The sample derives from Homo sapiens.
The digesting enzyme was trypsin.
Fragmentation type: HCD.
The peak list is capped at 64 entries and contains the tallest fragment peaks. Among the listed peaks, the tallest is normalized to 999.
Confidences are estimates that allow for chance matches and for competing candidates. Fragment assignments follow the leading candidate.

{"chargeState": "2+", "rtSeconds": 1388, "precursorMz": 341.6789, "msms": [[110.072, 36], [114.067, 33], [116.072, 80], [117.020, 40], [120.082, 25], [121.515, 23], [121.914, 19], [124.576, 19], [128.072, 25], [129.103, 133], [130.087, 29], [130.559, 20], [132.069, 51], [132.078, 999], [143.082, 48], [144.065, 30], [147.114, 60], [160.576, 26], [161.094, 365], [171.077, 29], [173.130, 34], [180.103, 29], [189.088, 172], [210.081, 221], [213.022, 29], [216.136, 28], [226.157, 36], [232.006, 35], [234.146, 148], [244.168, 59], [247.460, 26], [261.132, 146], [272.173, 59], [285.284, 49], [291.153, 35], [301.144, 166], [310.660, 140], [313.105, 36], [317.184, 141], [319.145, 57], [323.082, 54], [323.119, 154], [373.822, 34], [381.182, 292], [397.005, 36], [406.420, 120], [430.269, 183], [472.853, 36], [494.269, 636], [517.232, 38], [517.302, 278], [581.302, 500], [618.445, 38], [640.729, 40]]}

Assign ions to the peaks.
[(494.269, "y4"), (581.302, "y5"), (161.094, "a2"), (381.182, "y3"), (517.302, "y5-CH4SO"), (430.269, "y4-CH4SO"), (189.088, "b2"), (234.146, "y2"), (317.184, "y3-CH4SO"), (129.103, "y1-H2O"), (147.114, "y1"), (291.153, "y5^2"), (171.077, "b2-H2O"), (130.087, "y1-NH3"), (216.136, "y2-H2O")]

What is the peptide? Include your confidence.
TSIM[+15.9949]SK
Match confidence: 0.99

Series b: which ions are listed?
b2.

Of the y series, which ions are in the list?
y1, y2, y3, y4 and y5.